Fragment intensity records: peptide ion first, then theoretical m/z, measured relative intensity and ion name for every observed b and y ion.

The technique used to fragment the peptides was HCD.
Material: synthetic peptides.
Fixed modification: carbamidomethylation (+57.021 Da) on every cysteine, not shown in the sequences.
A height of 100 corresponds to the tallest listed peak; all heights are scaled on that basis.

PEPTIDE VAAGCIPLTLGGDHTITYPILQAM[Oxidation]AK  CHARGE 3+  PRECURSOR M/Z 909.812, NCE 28
(147.113 2%) [y1]
(171.113 4%) [b2]
(218.150 2%) [y2]
(242.150 7%) [b3]
(299.171 4%) [b4]
(365.185 6%) [y3]
(436.222 9%) [y4]
(444.255 7%) [y8 2+]
(459.202 5%) [b5]
(564.281 9%) [y5]
(572.286 13%) [b6]
(669.339 2%) [b7]
(677.365 9%) [y6]
(732.369 2%) [b15 2+]
(751.905 3%) [y13 2+]
(782.423 2%) [b8]
(790.449 2%) [y7]
(809.419 1%) [y14 2+]
(839.435 10%) [b17 2+]
(866.440 14%) [y16 2+]
(883.471 2%) [b9]
(887.502 35%) [y8]
(922.982 7%) [y17 2+]
(973.506 14%) [y18 2+]
(1030.048 4%) [y19 2+]
(1050.565 7%) [y9]
(1078.575 100%) [y20 2+]
(1151.613 13%) [y10]
(1264.697 5%) [y11]
(1365.745 4%) [y12]
(1502.804 3%) [y13]
(1731.873 3%) [y16]

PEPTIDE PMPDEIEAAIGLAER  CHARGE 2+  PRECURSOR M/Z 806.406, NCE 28
(175.119 4%) [y1]
(229.101 24%) [b2]
(304.162 1%) [y2]
(326.153 1%) [b3]
(375.199 5%) [y3]
(441.180 3%) [b4]
(488.283 3%) [y4]
(545.304 22%) [y5]
(570.223 5%) [b5]
(658.388 13%) [y6]
(692.359 100%) [y13 2+]
(729.425 16%) [y7]
(757.880 15%) [y14 2+]
(800.462 22%) [y8]
(812.349 2%) [b7]
(883.387 2%) [b8]
(929.505 30%) [y9]
(954.424 2%) [b9]
(1042.589 12%) [y10]
(1067.508 1%) [b10]
(1171.632 8%) [y11]
(1286.659 6%) [y12]
(1383.711 44%) [y13]
(1514.752 1%) [y14]

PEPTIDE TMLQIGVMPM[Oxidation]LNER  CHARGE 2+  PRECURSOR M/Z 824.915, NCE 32
(175.119 12%) [y1]
(233.095 87%) [b2]
(304.162 4%) [y2]
(346.180 37%) [b3]
(418.204 6%) [y3]
(453.712 3%) [y7 2+]
(474.238 33%) [b4]
(531.289 5%) [y4]
(587.322 10%) [b5]
(644.344 5%) [b6]
(678.324 4%) [y5]
(743.412 4%) [b7]
(775.377 67%) [y6]
(874.453 1%) [b8]
(906.417 47%) [y7]
(971.505 2%) [b9]
(1005.486 17%) [y8]
(1062.507 100%) [y9]
(1175.591 44%) [y10]
(1303.650 10%) [y11]
(1416.734 3%) [y12]

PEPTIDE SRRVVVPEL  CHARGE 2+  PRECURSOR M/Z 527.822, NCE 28
(261.145 3%) [y2]
(299.693 4%) [b5 2+]
(349.227 41%) [b6 2+]
(358.197 100%) [y3]
(397.753 8%) [b7 2+]
(457.266 9%) [y4]
(462.275 79%) [b8 2+]
(484.306 5%) [y8 2+]
(598.378 6%) [b5]
(697.447 23%) [b6]
(811.504 10%) [y7]

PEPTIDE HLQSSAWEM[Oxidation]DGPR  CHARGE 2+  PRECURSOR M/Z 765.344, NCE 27
(251.150 100%) [b2]
(329.193 48%) [y3]
(379.209 13%) [b3]
(444.220 2%) [y4]
(466.241 6%) [b4]
(553.273 4%) [b5]
(591.255 3%) [y5]
(624.310 7%) [b6]
(640.272 2%) [y11 2+]
(696.814 6%) [y12 2+]
(720.298 7%) [y6]
(810.389 4%) [b7]
(906.377 14%) [y7]
(939.432 5%) [b8]
(977.415 11%) [y8]
(1064.447 12%) [y9]
(1151.479 36%) [y10]
(1201.494 18%) [b10]
(1279.537 84%) [y11]
(1392.621 14%) [y12]

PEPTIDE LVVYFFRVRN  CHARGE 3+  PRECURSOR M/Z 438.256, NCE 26
(133.061 1%) [y1]
(213.160 9%) [b2]
(419.738 1%) [y6 2+]
(501.269 17%) [y7 2+]
(550.804 100%) [y8 2+]
(600.338 28%) [y9 2+]

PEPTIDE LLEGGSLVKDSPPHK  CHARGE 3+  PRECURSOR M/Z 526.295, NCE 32
(147.113 15%) [y1]
(227.175 19%) [b2]
(284.172 3%) [y2]
(381.224 5%) [y3]
(404.719 2%) [y7 2+]
(478.277 12%) [y4]
(554.311 3%) [y10 2+]
(565.309 18%) [y5]
(582.822 4%) [y11 2+]
(611.333 28%) [y12 2+]
(675.854 100%) [y13 2+]
(680.336 9%) [y6]
(808.431 15%) [y7]
(907.500 10%) [y8]
(1020.584 2%) [y9]
(1221.659 2%) [y12]

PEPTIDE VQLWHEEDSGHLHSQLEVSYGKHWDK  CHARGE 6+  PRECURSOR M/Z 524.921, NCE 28
(147.113 28%) [y1]
(228.134 56%) [b2]
(262.140 11%) [y2]
(293.143 21%) [y4 2+]
(340.835 7%) [y8 3+]
(341.218 8%) [b3]
(373.858 7%) [y9 3+]
(385.701 14%) [y6 2+]
(448.219 22%) [y3]
(467.233 24%) [y7 2+]
(510.749 100%) [y8 2+]
(523.580 5%) [b13 3+]
(552.590 9%) [b14 3+]
(560.283 80%) [y9 2+]
(571.950 5%) [y14 3+]
(585.278 38%) [y4]
(595.276 52%) [b15 3+]
(624.804 32%) [y10 2+]
(632.971 16%) [b16 3+]
(674.338 11%) [y17 3+]
(675.985 18%) [b17 3+]
(681.346 35%) [y11 2+]
(703.348 12%) [y18 3+]
(770.394 29%) [y6]
(784.866 7%) [b13 2+]
(827.719 6%) [y21 3+]
(892.411 14%) [b15 2+]
(1020.490 7%) [y8]

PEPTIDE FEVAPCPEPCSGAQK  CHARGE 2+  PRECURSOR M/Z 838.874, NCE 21
(147.113 2%) [y1]
(275.171 1%) [y2]
(277.118 15%) [b2]
(376.187 27%) [b3]
(403.230 1%) [y4]
(447.224 32%) [b4]
(490.262 1%) [y5]
(544.277 2%) [b5]
(567.239 2%) [y10 2+]
(615.766 100%) [y11 2+]
(650.293 1%) [y6]
(651.284 36%) [y12 2+]
(700.818 11%) [y13 2+]
(704.307 8%) [b6]
(747.345 11%) [y7]
(765.340 1%) [y14 2+]
(801.360 1%) [b7]
(876.388 1%) [y8]
(930.403 5%) [b8]
(973.441 20%) [y9]
(1027.455 1%) [b9]
(1133.471 3%) [y10]
(1187.486 1%) [b10]
(1230.524 74%) [y11]
(1301.561 8%) [y12]
(1331.539 1%) [b12]
(1400.630 2%) [y13]
(1402.577 1%) [b13]
(1530.635 2%) [b14]

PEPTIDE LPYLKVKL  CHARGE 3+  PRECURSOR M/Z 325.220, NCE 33
(132.102 21%) [y1]
(211.144 7%) [b2]
(260.197 100%) [y2]
(359.265 40%) [y3]
(374.207 32%) [b3]
(382.257 4%) [y6 2+]
(430.784 20%) [y7 2+]
(487.360 53%) [y4]
(600.444 51%) [y5]
(615.386 3%) [b5]
(763.508 41%) [y6]